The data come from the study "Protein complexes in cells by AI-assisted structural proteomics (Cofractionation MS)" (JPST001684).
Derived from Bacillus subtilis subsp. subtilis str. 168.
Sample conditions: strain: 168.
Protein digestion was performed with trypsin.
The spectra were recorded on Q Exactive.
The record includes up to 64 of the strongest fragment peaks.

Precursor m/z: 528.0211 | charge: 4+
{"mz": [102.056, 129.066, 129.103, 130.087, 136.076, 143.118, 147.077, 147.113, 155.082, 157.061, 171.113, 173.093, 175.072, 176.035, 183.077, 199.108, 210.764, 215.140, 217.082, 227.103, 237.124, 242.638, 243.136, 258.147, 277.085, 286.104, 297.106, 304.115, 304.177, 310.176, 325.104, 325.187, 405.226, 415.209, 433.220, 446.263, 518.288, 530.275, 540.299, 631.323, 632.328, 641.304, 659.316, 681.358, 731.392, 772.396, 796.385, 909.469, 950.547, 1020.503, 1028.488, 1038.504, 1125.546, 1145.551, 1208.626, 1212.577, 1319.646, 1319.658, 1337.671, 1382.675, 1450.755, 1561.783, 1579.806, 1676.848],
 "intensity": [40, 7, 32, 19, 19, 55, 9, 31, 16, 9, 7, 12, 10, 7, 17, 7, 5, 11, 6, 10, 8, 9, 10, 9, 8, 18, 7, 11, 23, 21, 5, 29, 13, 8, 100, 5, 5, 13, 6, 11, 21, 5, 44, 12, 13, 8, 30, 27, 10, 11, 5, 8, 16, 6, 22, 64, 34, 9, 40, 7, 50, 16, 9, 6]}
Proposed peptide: RFEPELEEEKRNELYK
How sure: high
Modified residues: none
Monoisotopic mass: 2108.0538 Da
Share of listed intensity explained: 55%
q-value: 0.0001
Taxon: Bacillus subtilis
Observed mass: 2108.055 Da
Identified fragments: b3 = 433.22; y11 = 1450.76; b5 = 659.32; immonium E = 102.06; y10 = 1337.67; y1-H2O = 129.10; y1 = 147.11; b2 = 304.18; y9 = 1208.63; y2 = 310.18; immonium Y = 136.08; y1-NH3 = 130.09; y12-H2O = 1561.78; b4 = 530.28; a3 = 405.23; internal-EL-CO = 215.14; a5 = 631.32; internal-EL = 243.14; internal-EP = 227.10; y7 = 950.55; y10-H2O = 1319.66; internal-EK = 258.15; y12 = 1579.81; y2-NH3 2+ = 147.08; b3-H2O = 415.21; b6 = 772.40; internal-EP-CO = 199.11; y13 = 1676.85; y8 2+ = 540.30; b5-H2O = 641.30